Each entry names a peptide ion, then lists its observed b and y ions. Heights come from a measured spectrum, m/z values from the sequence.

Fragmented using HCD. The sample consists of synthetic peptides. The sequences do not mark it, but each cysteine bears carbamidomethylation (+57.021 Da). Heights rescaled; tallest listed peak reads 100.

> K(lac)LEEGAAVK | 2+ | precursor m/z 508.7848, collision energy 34
147.113  29.9 [y1],
246.181  17.7 [y2],
314.207  17.6 [b2],
317.218  15.3 [y3],
350.679  0.3 [b6 2+],
386.198  0.7 [b7 2+],
388.255  4.4 [y4],
408.727  0.4 [y8 2+],
443.250  13.3 [b3],
445.277  21.0 [y5],
572.293  1.7 [b4],
574.320  25.2 [y6],
629.314  1.5 [b5],
700.351  3.9 [b6],
703.362  100.0 [y7],
771.388  3.2 [b7],
816.446  54.7 [y8],
870.457  0.7 [b8]

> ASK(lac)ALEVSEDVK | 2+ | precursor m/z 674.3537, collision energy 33
147.113  100.0 [y1],
159.076  14.6 [b2],
246.181  26.1 [y2],
359.193  24.7 [b3],
361.208  11.3 [y3],
430.230  41.8 [b4],
577.283  31.7 [y5],
676.351  30.0 [y6],
805.394  48.2 [y7],
918.478  68.4 [y8],
989.515  75.1 [y9],
1189.631  11.8 [y10]

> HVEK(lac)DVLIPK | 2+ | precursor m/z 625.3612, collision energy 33
147.113  22.2 [y1],
237.135  16.7 [b2],
244.166  100.0 [y2],
341.164  4.2 [b5 2+],
357.250  5.1 [y3],
366.177  3.2 [b3],
390.698  2.1 [b6 2+],
566.293  5.4 [b4],
569.402  1.8 [y5],
681.320  23.2 [b5],
780.389  41.0 [b6],
884.545  1.7 [y7],
893.473  55.6 [b7],
1006.557  25.0 [b8],
1013.588  7.7 [y8],
1112.656  3.8 [y9]

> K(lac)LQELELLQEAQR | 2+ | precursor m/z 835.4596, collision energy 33
175.119  23.4 [y1],
303.178  8.9 [y2],
314.207  45.5 [b2],
374.215  25.3 [y3],
407.221  1.6 [b6 2+],
429.246  2.1 [y7 2+],
442.266  39.5 [b3],
503.257  27.0 [y4],
571.309  23.2 [b4],
631.316  49.1 [y5],
684.393  6.8 [b5],
735.402  1.6 [y12 2+],
744.400  58.6 [y6],
813.435  12.4 [b6],
857.484  63.7 [y7],
926.519  3.8 [b7],
986.527  93.5 [y8],
1099.611  81.9 [y9],
1228.653  79.2 [y10],
1356.712  100.0 [y11],
1469.796  24.7 [y12]

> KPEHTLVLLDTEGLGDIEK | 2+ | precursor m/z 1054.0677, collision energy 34
147.113  57.9 [y1],
226.155  22.7 [b2],
276.155  67.9 [y2],
355.198  38.1 [b3],
389.239  68.8 [y3],
481.245  8.9 [y9 2+],
492.257  45.6 [b4],
504.266  28.2 [y4],
561.288  100.0 [y5],
573.830  13.1 [b10 2+],
593.304  24.4 [b5],
674.372  27.7 [y6],
706.388  46.1 [b6],
717.385  17.3 [b13 2+],
731.393  70.6 [y7],
805.457  84.7 [b7],
859.952  17.3 [b16 2+],
860.436  32.3 [y8],
876.973  16.0 [y16 2+],
918.541  65.5 [b8],
961.484  84.1 [y9],
1031.625  45.6 [b9],
1076.511  57.7 [y10],
1146.652  44.2 [b10],
1189.595  52.1 [y11],
1302.679  97.9 [y12],
1376.742  30.4 [b12],
1401.747  53.6 [y13],
1433.763  12.1 [b13],
1514.831  33.6 [y14],
1546.848  20.6 [b14],
1615.879  18.8 [y15],
1718.896  26.8 [b16],
1752.938  11.8 [y16]

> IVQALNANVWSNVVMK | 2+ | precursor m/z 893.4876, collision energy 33
147.113  43.9 [y1],
213.160  41.0 [b2],
278.153  29.4 [y2],
341.218  100.0 [b3],
377.222  37.4 [y3],
412.255  65.1 [b4],
590.333  15.8 [y5],
677.365  41.7 [y6],
710.420  8.4 [b7],
863.444  59.0 [y7],
923.531  8.7 [b9],
962.513  21.9 [y8],
1076.556  28.4 [y9],
1147.593  28.4 [y10],
1261.636  52.7 [y11],
1374.720  35.0 [y12],
1445.757  25.8 [y13]

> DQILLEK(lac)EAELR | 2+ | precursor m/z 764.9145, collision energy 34
175.119  15.3 [y1],
244.093  100.0 [b2],
288.203  16.2 [y2],
357.177  40.6 [b3],
409.224  0.6 [y6 2+],
417.246  5.6 [y3],
470.261  9.3 [b4],
488.283  13.3 [y4],
530.288  1.0 [y8 2+],
583.345  1.1 [b5],
586.830  0.3 [y9 2+],
617.325  11.9 [y5],
712.388  0.4 [b6],
817.441  27.6 [y6],
912.504  0.3 [b7],
946.484  47.6 [y7],
1041.546  1.5 [b8],
1059.568  68.5 [y8],
1172.652  59.1 [y9],
1285.736  17.9 [y10]

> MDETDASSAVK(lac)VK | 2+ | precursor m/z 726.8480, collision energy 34
147.113  24.1 [y1],
246.181  22.0 [y2],
247.075  100.0 [b2],
376.117  40.0 [b3],
446.297  78.1 [y3],
477.165  9.8 [b4],
545.366  31.4 [y4],
592.192  8.5 [b5],
616.403  20.8 [y5],
663.229  2.7 [b6],
703.435  46.4 [y6],
790.467  90.6 [y7],
861.504  59.7 [y8],
976.531  67.8 [y9],
1077.579  52.9 [y10],
1206.621  21.7 [y11],
1321.648  18.3 [y12]